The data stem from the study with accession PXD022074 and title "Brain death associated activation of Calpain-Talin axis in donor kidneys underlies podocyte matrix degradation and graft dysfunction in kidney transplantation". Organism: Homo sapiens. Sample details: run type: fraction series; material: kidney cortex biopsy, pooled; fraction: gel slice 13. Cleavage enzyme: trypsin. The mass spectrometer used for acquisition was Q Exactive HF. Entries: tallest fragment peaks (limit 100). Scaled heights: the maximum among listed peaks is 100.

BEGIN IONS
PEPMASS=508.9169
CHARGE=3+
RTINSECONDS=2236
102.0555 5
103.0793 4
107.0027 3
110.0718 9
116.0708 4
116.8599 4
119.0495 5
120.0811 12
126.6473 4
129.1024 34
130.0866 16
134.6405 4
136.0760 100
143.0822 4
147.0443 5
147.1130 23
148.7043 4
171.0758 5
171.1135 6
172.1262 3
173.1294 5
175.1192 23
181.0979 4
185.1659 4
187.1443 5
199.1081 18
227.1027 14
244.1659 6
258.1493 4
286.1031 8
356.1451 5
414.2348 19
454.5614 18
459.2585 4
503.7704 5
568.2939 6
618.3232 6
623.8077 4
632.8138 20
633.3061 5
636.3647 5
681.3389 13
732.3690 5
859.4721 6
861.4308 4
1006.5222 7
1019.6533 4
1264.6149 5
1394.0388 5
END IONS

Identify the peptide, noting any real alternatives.
YPEEFALRDQEK
Conf.: confident, 99%

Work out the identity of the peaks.
147.11 [y1], 859.47 [y7], 1006.52 [y8], 503.77 [y8^2+], 568.29 [y9^2+], 1264.61 [y10], 632.81 [y10^2+], 681.34 [y11^2+], 454.56 [y11^3+], 129.10 [y1-H2O], 130.09 [y1-NH3], 258.15 [y2-H2O], 623.81 [y10-H2O^2+], 199.11 [internal PE-CO], 227.10 [internal PE], 356.15 [internal PEE], 102.06 [immonium E], 120.08 [immonium F], 136.08 [immonium Y]